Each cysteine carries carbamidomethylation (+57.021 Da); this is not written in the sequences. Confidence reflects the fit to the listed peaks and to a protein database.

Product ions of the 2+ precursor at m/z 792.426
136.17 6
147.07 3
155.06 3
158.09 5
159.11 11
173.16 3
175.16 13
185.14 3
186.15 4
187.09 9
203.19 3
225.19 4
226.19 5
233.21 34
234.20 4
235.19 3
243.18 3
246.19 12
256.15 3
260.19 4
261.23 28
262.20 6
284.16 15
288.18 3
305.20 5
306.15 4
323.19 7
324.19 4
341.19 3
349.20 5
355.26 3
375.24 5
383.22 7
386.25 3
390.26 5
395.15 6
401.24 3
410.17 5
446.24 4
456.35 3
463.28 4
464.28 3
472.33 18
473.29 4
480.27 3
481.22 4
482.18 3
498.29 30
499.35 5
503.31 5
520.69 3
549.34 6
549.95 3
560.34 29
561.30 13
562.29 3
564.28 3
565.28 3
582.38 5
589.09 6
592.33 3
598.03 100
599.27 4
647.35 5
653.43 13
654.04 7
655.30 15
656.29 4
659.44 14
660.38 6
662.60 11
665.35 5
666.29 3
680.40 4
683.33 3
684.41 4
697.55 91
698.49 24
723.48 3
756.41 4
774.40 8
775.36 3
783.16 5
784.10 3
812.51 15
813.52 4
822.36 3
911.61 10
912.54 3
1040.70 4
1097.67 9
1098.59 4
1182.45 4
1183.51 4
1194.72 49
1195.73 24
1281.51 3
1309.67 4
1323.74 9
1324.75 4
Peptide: FLEPGEVDPKPISR
Estimated confidence: secure, 99%
Mods: none | Elemental formula: C72H114N18O22 | Monoisotopic mass: 1582.8355 Da | Share of listed intensity explained: 55% | From protein: Uncharacterized protein (Tb11.02.3180, Q385L8) | Position in protein: 241-254 | Order not shown by the fragments: F1-L2, P9-K10
Fragment assignments: {"y1": 175.16, "a2": 233.21, "b2-H2O": 243.18, "b2": 261.23, "y2": 262.20, "y3": 375.24, "b3": 390.26, "y8²⁺": 456.35, "y4": 472.33, "y4 isotope": 473.29, "y11²⁺": 598.03, "b6-H2O": 655.30, "b6-H2O isotope": 656.29, "y12²⁺": 662.60, "y6": 697.55, "y6 isotope": 698.49, "y7": 812.51, "y7 isotope": 813.52, "y8": 911.61, "y8 isotope": 912.54, "y9": 1040.70, "y10": 1097.67, "y10 isotope": 1098.59, "y11": 1194.72, "y11 isotope": 1195.73, "y12": 1323.74, "y12 isotope": 1324.75}

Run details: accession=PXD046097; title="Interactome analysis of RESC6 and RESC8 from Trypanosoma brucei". The biological material was derived from Trypanosoma brucei. The proteins had been digested by trypsin. Instrument: Orbitrap Fusion Lumos, HCD. Fragment tolerance: 0.5 m/z.